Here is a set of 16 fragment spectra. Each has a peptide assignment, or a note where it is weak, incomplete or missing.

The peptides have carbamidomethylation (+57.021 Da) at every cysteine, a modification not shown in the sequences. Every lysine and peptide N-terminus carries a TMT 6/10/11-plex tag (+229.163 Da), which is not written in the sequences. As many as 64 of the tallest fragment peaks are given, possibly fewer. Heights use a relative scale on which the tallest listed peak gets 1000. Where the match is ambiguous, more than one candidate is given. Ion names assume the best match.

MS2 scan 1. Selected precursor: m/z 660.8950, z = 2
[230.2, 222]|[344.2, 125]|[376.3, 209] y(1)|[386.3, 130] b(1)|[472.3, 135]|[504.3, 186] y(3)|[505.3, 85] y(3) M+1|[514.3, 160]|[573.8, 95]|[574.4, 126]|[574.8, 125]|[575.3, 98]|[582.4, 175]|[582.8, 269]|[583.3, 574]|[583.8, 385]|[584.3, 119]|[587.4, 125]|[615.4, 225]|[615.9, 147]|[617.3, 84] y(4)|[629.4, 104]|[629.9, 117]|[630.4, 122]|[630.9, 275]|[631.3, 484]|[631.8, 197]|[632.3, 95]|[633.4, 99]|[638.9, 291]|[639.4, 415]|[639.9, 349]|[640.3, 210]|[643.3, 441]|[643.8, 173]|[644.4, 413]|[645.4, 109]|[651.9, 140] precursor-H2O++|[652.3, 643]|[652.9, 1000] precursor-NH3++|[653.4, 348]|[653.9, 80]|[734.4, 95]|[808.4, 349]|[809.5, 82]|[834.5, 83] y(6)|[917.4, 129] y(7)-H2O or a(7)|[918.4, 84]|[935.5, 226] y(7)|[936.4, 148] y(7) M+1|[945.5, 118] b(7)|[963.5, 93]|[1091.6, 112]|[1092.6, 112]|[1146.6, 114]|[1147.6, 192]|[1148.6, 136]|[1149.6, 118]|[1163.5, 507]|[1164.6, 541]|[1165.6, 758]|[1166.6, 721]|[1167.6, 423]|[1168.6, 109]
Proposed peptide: RTGCIGAK (confidence 90%)
Mods: only the fixed ones | Chemical formula: C50[13C]8H103N15[15N]2O15S | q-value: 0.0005 | Protein match: Large ribosomal subunit protein uL5 (RPL11, P62913) | Species: Homo sapiens

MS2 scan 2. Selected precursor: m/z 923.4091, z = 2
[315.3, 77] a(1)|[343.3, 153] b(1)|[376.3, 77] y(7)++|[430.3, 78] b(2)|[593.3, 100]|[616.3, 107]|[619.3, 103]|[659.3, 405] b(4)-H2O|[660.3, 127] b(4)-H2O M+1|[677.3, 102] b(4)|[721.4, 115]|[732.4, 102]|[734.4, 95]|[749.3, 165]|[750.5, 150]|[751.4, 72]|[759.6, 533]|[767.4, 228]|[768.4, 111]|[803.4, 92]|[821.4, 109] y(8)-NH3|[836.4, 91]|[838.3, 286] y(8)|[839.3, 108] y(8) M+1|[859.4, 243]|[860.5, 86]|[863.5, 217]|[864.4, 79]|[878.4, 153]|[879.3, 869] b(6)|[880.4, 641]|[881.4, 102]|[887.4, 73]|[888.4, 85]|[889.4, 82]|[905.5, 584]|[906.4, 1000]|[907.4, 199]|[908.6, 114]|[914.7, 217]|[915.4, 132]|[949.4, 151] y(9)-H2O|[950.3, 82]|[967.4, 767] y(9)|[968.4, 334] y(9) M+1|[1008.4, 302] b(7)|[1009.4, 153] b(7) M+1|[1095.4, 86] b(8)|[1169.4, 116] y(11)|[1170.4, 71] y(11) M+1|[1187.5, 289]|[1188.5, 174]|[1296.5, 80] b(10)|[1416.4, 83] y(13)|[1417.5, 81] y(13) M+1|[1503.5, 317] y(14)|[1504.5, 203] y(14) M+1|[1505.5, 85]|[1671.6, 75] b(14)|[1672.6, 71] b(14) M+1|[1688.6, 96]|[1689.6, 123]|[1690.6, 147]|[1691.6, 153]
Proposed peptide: ISSCSDESSNSNSSR (confidence 99%)
Mods: only the fixed ones | Chemical formula: C66[13C]4H117N22[15N]O33S | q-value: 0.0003

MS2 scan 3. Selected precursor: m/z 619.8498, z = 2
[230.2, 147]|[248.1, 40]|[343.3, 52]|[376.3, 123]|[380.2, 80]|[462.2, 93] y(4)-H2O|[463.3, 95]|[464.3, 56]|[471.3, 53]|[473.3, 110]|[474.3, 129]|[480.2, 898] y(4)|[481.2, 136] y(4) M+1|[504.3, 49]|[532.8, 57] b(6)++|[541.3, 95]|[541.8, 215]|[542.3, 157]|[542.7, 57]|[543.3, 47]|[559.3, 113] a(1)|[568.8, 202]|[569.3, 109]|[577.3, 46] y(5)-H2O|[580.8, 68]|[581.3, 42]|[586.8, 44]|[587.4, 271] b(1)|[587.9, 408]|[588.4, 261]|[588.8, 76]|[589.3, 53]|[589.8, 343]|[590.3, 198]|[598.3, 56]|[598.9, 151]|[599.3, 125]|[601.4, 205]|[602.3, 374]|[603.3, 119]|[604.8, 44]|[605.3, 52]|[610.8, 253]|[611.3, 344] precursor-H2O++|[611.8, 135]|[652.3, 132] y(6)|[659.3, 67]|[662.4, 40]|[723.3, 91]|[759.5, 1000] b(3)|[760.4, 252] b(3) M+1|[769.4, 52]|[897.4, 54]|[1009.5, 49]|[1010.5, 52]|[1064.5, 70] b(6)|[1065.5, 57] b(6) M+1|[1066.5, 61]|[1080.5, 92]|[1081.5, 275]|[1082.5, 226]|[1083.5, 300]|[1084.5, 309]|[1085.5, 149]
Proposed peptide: KGDMSSR (confidence 75%)

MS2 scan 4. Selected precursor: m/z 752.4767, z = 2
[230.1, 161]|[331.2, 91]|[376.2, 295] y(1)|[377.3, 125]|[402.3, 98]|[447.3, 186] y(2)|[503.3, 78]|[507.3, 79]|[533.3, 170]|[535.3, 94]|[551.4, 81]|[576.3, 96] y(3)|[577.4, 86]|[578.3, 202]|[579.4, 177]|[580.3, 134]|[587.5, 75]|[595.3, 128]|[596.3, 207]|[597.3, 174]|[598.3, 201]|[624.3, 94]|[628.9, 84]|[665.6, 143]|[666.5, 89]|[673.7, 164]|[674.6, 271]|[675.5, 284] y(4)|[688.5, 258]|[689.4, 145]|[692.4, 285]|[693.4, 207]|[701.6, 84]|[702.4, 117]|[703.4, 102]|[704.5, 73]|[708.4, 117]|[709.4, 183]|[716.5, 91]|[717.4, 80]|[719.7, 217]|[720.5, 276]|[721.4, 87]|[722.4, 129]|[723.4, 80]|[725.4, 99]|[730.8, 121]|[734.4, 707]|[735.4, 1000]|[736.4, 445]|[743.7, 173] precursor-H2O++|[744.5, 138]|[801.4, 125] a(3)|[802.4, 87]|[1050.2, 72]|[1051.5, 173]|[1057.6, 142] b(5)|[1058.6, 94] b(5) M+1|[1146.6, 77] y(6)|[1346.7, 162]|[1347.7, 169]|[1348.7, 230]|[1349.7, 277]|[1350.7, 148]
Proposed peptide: QNKVEAK (confidence 90%)
Mods: only the fixed ones | Chemical formula: C58[13C]12H121N14[15N]3O18 | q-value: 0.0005 | Protein match: Lupus La protein (SSB, P05455) | Species: Homo sapiens

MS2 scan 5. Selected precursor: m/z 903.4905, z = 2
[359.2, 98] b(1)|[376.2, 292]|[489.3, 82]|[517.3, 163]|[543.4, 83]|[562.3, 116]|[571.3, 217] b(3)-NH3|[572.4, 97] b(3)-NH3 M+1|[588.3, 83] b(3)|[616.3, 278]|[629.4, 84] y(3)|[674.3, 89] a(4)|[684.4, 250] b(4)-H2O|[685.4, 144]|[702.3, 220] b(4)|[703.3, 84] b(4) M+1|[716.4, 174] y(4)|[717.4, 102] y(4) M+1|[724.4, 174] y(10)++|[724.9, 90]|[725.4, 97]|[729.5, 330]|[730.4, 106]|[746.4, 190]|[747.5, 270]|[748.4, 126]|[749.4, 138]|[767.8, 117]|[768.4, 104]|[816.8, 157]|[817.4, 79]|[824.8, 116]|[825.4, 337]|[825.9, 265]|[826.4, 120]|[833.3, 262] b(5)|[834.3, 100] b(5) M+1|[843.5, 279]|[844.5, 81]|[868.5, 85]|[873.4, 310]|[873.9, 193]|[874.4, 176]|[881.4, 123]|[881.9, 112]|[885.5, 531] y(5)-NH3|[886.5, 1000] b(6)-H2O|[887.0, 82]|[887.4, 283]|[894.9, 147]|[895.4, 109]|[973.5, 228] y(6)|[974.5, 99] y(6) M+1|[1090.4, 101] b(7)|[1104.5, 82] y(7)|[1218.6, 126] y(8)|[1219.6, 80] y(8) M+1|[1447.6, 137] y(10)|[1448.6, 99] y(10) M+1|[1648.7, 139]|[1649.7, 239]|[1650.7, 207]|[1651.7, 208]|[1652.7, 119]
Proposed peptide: ETQNMAWSKPR (confidence 99%)
Mods: only the fixed ones | Chemical formula: C73[13C]8H130N20[15N]2O22S | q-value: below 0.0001

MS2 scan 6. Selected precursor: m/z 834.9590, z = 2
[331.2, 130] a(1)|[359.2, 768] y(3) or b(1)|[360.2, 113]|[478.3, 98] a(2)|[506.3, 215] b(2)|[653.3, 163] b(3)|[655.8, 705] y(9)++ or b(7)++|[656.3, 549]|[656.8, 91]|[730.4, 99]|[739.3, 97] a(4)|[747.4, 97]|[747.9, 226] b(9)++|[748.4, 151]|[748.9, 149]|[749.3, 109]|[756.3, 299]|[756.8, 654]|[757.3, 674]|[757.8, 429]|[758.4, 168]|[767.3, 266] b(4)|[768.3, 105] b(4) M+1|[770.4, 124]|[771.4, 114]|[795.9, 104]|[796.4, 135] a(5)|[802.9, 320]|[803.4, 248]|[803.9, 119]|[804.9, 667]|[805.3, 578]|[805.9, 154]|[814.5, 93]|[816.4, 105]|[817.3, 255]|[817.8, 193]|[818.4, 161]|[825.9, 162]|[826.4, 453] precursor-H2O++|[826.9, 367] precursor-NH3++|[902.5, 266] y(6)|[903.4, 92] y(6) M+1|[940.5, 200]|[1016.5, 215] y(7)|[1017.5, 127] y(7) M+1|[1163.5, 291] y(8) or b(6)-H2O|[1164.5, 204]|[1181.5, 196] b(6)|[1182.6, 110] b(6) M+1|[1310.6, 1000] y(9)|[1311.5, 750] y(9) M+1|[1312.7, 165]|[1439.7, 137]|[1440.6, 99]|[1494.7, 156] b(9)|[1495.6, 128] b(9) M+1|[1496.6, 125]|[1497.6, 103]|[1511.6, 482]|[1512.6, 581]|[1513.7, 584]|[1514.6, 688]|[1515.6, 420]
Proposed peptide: EFFNGKEPSR (confidence 99%)
Mods: only the fixed ones | Chemical formula: C70[13C]8H119N17[15N]2O21 | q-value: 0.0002

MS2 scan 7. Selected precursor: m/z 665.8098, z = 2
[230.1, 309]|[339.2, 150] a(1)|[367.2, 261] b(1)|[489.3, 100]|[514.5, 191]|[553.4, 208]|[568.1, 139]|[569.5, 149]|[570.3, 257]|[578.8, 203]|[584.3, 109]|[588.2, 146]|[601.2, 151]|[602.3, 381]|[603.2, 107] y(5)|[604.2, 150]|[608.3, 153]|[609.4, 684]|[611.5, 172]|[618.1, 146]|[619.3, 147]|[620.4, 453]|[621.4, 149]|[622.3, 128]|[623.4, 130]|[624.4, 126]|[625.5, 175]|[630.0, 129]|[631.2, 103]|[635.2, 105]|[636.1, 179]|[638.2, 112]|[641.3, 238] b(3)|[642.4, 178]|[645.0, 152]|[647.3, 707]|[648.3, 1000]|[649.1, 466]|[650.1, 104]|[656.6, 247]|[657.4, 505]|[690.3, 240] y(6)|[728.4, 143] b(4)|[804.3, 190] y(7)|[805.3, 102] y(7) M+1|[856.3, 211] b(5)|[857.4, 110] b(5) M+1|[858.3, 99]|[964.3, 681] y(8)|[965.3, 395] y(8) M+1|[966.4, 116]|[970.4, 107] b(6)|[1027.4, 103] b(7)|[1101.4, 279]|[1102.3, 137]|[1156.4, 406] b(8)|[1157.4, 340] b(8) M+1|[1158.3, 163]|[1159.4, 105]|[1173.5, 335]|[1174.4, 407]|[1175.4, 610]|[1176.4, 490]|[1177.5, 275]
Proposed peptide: HCNSQNGER (confidence 99%)
Mods: only the fixed ones | Chemical formula: C48[13C]4H84N19[15N]O19S | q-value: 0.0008

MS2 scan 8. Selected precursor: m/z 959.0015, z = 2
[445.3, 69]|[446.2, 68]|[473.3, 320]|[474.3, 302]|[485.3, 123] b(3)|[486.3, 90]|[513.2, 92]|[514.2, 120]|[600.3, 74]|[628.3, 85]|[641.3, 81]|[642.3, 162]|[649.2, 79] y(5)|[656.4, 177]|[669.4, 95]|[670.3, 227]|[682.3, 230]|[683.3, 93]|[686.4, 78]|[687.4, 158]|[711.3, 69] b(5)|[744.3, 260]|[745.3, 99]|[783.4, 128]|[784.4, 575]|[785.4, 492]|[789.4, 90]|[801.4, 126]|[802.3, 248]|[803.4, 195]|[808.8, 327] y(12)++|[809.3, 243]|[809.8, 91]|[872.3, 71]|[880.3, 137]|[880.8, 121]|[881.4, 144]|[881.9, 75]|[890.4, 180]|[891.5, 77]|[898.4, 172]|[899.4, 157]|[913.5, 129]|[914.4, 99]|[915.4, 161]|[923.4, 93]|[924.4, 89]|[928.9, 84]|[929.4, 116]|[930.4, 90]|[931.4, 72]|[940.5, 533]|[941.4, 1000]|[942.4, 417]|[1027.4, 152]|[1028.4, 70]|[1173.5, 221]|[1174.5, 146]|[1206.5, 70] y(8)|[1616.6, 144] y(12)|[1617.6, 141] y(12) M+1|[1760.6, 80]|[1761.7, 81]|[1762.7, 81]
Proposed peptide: APSPEKAEEESER (confidence 90%)
Mods: only the fixed ones | Chemical formula: C75[13C]8H135N19[15N]2O30 | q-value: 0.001

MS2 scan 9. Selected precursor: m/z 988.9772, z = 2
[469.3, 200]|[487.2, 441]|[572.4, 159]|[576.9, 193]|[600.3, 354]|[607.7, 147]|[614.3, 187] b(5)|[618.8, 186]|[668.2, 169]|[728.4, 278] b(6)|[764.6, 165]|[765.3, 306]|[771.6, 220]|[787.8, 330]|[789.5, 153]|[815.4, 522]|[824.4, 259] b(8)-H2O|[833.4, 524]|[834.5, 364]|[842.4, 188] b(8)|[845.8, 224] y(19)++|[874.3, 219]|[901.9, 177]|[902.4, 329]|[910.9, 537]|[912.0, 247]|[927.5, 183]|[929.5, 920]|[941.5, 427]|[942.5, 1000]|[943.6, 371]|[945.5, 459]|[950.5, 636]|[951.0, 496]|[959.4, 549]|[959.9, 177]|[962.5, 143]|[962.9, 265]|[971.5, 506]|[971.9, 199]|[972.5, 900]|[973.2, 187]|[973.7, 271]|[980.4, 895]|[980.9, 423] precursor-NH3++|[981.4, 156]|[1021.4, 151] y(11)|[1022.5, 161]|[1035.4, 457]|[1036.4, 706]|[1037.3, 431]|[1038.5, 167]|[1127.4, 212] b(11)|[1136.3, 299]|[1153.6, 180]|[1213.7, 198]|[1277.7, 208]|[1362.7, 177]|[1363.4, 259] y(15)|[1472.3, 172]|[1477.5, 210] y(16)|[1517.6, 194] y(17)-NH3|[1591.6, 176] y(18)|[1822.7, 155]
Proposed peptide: GVGGNNGGNGNGGGAFSQAR (confidence 90%)
Mods: only the fixed ones | Chemical formula: C76[13C]4H126N29[15N]O29 | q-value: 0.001 | Protein match: Transcription factor Sp1 (SP1, P08047) | Species: Homo sapiens

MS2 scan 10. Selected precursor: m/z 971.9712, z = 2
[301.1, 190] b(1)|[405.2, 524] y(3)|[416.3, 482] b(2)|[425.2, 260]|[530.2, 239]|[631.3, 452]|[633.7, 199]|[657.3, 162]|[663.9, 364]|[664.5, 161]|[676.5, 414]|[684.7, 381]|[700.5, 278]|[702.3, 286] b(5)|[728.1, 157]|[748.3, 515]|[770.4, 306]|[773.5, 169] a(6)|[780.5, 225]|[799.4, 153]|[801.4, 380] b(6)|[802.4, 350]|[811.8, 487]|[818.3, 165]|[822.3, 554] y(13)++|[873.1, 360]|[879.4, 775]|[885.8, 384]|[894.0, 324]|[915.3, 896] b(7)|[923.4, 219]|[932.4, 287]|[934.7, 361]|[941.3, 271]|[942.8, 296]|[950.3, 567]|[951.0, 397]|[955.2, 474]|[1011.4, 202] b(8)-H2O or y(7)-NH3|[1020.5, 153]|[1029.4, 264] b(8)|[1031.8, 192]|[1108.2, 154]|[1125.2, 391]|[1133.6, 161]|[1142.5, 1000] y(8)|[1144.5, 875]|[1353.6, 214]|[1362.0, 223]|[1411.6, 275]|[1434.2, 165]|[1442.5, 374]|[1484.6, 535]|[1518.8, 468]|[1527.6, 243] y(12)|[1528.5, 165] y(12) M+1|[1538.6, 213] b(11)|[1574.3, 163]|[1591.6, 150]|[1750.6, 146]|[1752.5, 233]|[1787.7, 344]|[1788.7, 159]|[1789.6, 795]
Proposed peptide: ADATNVNNWHWTER (confidence 99%)
Mods: only the fixed ones | Chemical formula: C82[13C]4H124N25[15N]O26 | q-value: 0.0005

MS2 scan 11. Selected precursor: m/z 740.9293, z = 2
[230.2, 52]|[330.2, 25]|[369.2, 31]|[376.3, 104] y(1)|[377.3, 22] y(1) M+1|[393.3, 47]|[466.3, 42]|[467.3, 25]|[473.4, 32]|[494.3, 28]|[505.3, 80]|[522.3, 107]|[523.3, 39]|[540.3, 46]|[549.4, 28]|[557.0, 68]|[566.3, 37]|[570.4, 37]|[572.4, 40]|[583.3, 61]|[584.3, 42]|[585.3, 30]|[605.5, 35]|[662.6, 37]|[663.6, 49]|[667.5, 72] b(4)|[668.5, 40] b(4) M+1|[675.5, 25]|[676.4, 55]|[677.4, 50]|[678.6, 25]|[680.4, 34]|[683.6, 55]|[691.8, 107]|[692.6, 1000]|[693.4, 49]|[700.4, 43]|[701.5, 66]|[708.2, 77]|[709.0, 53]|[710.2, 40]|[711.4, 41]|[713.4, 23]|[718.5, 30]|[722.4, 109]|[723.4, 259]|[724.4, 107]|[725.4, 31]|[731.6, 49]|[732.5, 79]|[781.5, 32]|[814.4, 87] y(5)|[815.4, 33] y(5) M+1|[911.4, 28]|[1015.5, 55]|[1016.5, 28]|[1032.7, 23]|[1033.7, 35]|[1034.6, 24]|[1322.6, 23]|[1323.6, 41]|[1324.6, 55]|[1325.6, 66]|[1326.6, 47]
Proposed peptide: RSPPDEPPK (confidence 90%)
Mods: only the fixed ones | Chemical formula: C60[13C]8H111N15[15N]2O19 | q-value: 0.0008 | Protein match: NF-kappa-B essential modulator (IKBKG, Q95KU9) | Species: Bos taurus

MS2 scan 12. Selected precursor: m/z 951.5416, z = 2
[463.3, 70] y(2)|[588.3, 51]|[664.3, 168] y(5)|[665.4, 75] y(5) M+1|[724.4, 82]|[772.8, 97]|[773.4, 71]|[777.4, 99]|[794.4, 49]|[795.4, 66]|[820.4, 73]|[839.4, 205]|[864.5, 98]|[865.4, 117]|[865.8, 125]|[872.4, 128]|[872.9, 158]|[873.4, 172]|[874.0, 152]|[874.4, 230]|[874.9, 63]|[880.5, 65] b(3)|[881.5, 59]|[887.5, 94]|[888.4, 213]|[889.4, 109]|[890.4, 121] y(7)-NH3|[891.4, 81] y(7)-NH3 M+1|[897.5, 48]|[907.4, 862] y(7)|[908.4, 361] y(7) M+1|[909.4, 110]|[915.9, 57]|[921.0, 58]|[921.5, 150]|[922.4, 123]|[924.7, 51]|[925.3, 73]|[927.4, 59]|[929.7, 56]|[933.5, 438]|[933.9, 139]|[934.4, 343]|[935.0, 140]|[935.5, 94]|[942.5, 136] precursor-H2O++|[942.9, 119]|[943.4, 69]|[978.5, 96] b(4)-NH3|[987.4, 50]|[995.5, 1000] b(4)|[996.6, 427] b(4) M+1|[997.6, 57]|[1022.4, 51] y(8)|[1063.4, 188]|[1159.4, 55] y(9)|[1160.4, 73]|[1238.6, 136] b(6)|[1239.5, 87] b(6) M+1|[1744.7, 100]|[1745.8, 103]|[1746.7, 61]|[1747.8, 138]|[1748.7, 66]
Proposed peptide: RKHDNEGSGSK (confidence 99%)
Mods: only the fixed ones | Chemical formula: C71[13C]12H139N22[15N]3O25 | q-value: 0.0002 | Protein match: X-ray repair cross-complementing protein 6 (XRCC6, P12956) | Species: Homo sapiens

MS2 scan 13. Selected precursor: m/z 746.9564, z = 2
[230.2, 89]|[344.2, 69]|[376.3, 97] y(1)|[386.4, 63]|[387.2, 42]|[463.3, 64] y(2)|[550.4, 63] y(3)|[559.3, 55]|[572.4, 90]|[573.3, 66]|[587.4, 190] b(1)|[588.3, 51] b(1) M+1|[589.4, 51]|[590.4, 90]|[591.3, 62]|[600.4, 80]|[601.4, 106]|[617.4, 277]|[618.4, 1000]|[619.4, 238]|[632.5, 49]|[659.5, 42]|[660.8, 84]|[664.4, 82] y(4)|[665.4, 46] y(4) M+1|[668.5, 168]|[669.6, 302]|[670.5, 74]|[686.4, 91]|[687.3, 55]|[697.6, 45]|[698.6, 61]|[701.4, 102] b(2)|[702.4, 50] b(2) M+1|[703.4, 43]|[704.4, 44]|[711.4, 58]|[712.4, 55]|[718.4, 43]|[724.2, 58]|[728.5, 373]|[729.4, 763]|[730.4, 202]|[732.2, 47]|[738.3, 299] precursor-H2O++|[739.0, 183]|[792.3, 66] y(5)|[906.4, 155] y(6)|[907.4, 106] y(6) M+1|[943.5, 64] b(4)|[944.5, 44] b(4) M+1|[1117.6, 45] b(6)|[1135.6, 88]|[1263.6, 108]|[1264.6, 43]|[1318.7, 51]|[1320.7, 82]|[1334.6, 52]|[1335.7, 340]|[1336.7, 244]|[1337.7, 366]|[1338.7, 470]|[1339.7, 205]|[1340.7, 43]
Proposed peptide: KNQNSSK (confidence 90%)
Mods: only the fixed ones | Chemical formula: C55[13C]12H116N15[15N]3O19 | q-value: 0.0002

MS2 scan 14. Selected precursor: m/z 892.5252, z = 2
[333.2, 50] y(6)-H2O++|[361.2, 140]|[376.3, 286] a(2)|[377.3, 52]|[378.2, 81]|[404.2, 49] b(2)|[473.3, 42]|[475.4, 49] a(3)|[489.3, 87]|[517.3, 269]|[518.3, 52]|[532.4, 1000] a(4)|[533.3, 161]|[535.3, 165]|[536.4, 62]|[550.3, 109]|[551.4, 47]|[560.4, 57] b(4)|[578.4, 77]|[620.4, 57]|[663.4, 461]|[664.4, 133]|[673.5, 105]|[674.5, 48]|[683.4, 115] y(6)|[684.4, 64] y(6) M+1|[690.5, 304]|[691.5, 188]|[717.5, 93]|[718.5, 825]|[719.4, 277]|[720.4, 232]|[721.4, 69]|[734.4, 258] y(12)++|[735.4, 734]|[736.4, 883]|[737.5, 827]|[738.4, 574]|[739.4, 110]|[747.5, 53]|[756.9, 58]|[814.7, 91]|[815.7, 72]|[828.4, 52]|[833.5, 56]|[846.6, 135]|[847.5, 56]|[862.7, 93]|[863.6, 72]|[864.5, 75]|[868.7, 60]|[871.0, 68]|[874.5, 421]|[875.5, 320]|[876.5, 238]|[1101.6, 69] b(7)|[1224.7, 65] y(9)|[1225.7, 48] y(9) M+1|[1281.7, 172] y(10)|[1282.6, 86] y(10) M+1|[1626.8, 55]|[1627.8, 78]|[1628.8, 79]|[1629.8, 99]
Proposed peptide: SSVGPSKPVSQPR (confidence 90%)
Mods: only the fixed ones | Chemical formula: C72[13C]8H136N20[15N]2O23 | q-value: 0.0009

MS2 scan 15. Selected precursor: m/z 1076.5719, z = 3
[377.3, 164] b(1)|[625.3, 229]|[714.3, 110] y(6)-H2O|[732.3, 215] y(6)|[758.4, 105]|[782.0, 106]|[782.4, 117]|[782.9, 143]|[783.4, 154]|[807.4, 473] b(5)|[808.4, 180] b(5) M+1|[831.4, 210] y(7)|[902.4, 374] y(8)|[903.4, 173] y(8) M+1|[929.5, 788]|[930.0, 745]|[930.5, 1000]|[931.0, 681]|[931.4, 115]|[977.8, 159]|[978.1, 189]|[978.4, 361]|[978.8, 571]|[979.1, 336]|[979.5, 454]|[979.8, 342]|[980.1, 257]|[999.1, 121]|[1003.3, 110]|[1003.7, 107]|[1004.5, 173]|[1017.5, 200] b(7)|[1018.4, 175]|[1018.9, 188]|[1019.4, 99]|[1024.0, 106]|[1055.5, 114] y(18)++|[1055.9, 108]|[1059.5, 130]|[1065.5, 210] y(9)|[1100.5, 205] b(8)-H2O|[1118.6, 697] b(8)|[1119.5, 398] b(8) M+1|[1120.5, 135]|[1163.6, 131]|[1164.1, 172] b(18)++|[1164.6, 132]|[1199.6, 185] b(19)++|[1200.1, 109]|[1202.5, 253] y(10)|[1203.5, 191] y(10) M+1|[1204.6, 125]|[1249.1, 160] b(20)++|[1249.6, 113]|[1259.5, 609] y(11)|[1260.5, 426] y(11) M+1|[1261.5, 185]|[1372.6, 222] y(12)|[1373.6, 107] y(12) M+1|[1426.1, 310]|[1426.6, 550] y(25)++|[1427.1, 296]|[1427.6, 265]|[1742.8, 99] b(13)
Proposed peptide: FPGFEPLTPWILDLLGHYAVMNNPTR (confidence 90%)
Mods: only the fixed ones | Chemical formula: C150[13C]4H228N35[15N]O38S | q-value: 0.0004

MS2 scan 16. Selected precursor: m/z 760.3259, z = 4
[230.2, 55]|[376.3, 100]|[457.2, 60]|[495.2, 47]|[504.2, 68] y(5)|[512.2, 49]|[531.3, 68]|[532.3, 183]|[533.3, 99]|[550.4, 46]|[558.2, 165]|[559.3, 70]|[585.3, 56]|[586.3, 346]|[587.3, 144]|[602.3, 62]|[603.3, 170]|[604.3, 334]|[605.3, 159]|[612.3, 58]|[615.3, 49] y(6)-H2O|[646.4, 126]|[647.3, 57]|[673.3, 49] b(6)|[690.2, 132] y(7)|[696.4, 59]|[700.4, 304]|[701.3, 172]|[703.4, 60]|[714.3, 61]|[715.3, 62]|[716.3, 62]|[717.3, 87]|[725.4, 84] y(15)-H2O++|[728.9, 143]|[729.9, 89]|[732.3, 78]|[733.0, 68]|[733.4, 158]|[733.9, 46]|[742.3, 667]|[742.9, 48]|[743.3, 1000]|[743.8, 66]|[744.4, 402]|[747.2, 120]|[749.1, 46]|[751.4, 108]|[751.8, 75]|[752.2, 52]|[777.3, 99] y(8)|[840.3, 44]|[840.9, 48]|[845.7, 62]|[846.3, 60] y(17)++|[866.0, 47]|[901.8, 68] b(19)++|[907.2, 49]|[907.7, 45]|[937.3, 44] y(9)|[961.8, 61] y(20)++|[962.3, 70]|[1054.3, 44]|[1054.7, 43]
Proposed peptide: GSGGGQGSNGQGSSSHSSGGNQCSGEGQGSR (confidence 90%)
Mods: only the fixed ones | Chemical formula: C109[13C]4H181N44[15N]O52S | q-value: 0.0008 | Protein match: Insulin receptor substrate 4 (IRS4, O14654) | Species: Homo sapiens

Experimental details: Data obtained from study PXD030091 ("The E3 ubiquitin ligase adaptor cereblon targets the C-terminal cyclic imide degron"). Species listed for the study: Homo sapiens and Bos taurus. The peptides come from proteins digested with trypsin. Precursors were fragmented using CID; instrument: Orbitrap Fusion Lumos. Fragment masses are of low resolution, good to about 0.5 m/z.